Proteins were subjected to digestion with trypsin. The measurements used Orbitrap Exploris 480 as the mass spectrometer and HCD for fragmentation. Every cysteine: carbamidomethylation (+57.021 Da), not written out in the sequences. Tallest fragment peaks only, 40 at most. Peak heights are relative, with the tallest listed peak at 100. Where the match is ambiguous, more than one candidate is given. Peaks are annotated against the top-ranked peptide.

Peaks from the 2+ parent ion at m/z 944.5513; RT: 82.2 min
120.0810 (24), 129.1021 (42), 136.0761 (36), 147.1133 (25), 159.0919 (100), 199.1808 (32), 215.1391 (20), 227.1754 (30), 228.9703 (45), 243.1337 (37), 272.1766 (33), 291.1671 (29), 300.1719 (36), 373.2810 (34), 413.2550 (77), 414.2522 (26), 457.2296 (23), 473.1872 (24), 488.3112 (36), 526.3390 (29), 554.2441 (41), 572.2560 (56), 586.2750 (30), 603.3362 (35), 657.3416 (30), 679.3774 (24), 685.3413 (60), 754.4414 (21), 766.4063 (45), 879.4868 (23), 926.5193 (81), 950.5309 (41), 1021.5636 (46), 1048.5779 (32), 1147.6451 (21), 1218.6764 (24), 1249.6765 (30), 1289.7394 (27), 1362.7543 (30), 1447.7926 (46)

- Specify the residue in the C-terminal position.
  K = lysine.

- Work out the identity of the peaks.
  {"y1": 147.1133, "y3": 291.1671, "y7": 679.3774, "y8": 766.4063, "y9": 879.4868, "y10": 950.5309, "y11": 1021.5636, "y13": 1249.6765, "y14": 1362.7543, "b2": 227.1754, "b3": 413.2550, "b4": 526.3390, "b6": 754.4414, "y1-H2O": 129.1021, "a2": 199.1808, "internal IW-CO": 272.1766, "internal IW": 300.1719, "F immonium": 120.0810, "W immonium": 159.0919}

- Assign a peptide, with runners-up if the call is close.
  IIWLLDLAALSGAFLSGK (very high, 99%)